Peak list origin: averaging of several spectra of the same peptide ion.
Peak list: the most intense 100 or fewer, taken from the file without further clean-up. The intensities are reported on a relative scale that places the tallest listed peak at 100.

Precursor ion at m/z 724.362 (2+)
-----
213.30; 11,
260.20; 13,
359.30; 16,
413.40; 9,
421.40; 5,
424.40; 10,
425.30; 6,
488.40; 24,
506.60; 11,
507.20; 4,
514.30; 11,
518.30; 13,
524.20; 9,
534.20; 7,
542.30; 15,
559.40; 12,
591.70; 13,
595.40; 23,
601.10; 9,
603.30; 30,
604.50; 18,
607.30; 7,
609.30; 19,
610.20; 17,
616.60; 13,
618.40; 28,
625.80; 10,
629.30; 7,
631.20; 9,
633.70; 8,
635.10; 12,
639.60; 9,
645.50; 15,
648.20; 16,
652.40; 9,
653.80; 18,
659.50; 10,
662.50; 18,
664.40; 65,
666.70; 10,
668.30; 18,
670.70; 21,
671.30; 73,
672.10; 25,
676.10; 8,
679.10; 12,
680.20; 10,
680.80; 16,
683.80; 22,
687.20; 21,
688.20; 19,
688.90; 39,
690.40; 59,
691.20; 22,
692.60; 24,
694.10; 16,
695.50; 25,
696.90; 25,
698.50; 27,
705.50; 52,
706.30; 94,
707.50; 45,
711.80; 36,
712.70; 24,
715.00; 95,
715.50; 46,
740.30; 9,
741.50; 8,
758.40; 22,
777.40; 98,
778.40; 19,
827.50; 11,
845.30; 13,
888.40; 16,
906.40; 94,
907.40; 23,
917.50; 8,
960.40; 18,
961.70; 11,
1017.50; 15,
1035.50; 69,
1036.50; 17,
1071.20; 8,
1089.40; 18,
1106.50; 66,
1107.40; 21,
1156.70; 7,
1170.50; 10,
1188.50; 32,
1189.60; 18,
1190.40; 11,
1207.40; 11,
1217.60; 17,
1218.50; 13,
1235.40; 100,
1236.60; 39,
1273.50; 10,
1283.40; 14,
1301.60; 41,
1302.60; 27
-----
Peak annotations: y2 at 260.20 | y3 at 359.30 | y4 at 488.40 | a5 at 514.30 | y9^2 at 518.30 | b5-H2O at 524.20 | b5 at 542.30 | y5 at 603.30 | y11^2 at 618.40 | b6 at 671.30 | y6 at 690.40 | prec-H2O^2 at 715.00 | b7-H2O at 740.30 | b7 at 758.40 | y7 at 777.40 | y7 13C at 778.40 | b8 at 845.30 | y8-H2O at 888.40 | y8 at 906.40 | y8 13C at 907.40 | b9 at 960.40 | y9-H2O at 1017.50 | y9 at 1035.50 | y9 13C at 1036.50 | b10 at 1089.40 | y10 at 1106.50 | y10 13C at 1107.40 | b11-H2O at 1170.50 | b11 at 1188.50 | b11 13C at 1189.60 | y11 at 1235.40 | y11 13C at 1236.60 | b12 at 1301.60 | b12 13C at 1302.60
Hits:
#1 IVEAEESSDEVLK (99%)
Elemental formula: C61H102N14O26
Calculated monoisotopic mass: 1446.7090 Da
From protein: Exocyst complex component sec6 (sec6, O74846)
Protein positions: 220-232

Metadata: This one is from Schizosaccharomyces pombe. The data were collected using CID fragmentation. MS2 resolution: low (0.5 m/z tolerance).